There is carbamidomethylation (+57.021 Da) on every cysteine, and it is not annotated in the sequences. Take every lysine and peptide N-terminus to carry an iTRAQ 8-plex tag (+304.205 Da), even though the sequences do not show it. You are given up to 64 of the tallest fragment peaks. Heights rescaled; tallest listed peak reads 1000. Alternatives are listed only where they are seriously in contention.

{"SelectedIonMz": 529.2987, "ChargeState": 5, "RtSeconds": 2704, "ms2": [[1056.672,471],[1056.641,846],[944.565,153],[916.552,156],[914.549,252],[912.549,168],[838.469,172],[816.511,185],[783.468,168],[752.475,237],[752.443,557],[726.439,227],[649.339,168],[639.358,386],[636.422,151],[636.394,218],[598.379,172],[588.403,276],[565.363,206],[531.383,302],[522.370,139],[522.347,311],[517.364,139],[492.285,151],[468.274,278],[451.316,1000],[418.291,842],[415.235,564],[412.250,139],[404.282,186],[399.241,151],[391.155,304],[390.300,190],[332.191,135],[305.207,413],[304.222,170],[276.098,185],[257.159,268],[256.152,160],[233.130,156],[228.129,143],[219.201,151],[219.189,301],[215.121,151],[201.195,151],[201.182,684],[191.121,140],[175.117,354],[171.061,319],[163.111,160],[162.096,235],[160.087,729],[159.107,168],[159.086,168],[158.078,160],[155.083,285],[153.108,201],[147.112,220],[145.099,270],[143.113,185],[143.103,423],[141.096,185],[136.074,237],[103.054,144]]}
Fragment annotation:
ion	m/z
y(1)	451.316
y(2)	598.379
y(4)	726.439
y(5)^2+	412.250
b(1)	418.291
b(2)	531.383
b(3)	588.403
b(5)	816.511
b(6)	944.565
a(1)	390.300
Shortlist:
* IIGLDQVAGM[+15.9949]SETALPGAFK | fairly high
Modified residues: oxidation on M10
Monoisotopic mass: 2641.4610 Da
Error: -1.5 ppm
Cleavages seen: 9 of 19
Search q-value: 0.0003
Species: Mus musculus
Precursor neutral mass: 2641.457 Da

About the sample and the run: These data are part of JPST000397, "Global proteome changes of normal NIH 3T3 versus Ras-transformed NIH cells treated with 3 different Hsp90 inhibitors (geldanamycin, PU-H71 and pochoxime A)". The sample material stems from Mus musculus. Conditions of this sample: material: cultured fibroblast cells; time: 24 h treatment; medium: DMEM with 10% fetal bovine serum; mixed in run: normal NIH-3T3 and Ras-transformed NIH-3T3 cells treated with vehicle (DMSO), geldanamycin, PU-H71 or pochoxime A. Peptides were produced with trypsin as the protease. Analysis was carried out on TripleTOF 5600.